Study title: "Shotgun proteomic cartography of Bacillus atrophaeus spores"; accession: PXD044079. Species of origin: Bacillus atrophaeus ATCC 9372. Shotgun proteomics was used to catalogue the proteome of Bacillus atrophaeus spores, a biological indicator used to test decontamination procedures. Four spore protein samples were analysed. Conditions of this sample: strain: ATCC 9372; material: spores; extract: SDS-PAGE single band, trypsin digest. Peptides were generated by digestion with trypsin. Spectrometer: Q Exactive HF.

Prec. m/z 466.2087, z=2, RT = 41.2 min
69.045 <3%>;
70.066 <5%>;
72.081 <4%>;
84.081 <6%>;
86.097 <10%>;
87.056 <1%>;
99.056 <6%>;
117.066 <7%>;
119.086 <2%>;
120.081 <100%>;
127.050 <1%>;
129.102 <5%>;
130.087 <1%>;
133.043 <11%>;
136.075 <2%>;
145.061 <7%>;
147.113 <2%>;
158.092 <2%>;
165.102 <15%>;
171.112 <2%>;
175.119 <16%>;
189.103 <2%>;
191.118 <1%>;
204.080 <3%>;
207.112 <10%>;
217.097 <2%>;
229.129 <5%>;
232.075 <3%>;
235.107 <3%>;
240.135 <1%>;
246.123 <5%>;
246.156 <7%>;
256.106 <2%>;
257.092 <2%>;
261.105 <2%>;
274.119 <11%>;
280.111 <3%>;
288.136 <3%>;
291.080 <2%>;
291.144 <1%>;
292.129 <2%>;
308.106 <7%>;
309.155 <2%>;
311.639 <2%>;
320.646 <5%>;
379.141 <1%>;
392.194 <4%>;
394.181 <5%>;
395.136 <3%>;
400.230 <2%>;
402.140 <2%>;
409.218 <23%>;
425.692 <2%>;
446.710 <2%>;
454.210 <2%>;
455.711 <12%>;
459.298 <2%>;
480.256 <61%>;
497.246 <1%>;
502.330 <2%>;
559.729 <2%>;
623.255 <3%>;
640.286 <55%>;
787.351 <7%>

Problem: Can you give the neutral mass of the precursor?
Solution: It is 930.403 Da, since (m/z − 1.00728) × 2 gives that value.

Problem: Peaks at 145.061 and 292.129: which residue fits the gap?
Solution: The residue mass of phenylalanine (F) is 147.068, which matches the gap of 147.068.

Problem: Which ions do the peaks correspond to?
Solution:
m/z 175.12: y1
m/z 246.16: y2
m/z 409.22: y3
m/z 480.26: y4
m/z 640.29: y5
m/z 320.65: y5^2
m/z 787.35: y6
m/z 394.18: y6^2
m/z 145.06: b2
m/z 292.13: b3
m/z 158.09: y1-NH3
m/z 229.13: y2-NH3
m/z 392.19: y3-NH3
m/z 623.26: y5-NH3
m/z 127.05: b2-H2O
m/z 274.12: b3-H2O
m/z 117.07: a2
m/z 204.08: internal C[Carbamidomethyl]A-CO
m/z 207.11: internal SF-CO
m/z 217.10: internal SF-H2O
m/z 232.08: internal C[Carbamidomethyl]A
m/z 235.11: internal SF
m/z 280.11: internal FC[Carbamidomethyl]-CO
m/z 308.11: internal FC[Carbamidomethyl]
m/z 379.14: internal FC[Carbamidomethyl]A
m/z 395.14: internal SFC[Carbamidomethyl]
m/z 120.08: immonium F
m/z 133.04: immonium C(cam)
m/z 136.08: immonium Y

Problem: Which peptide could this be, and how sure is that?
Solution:
1) GSFC[Carbamidomethyl]AYAR: 99%

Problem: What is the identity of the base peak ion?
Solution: m/z 120.081 is due to immonium F, that is, the immonium ion of phenylalanine.

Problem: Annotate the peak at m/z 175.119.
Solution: That's y1 at m/z 175.119, in other words the last residue (R), charge 1+.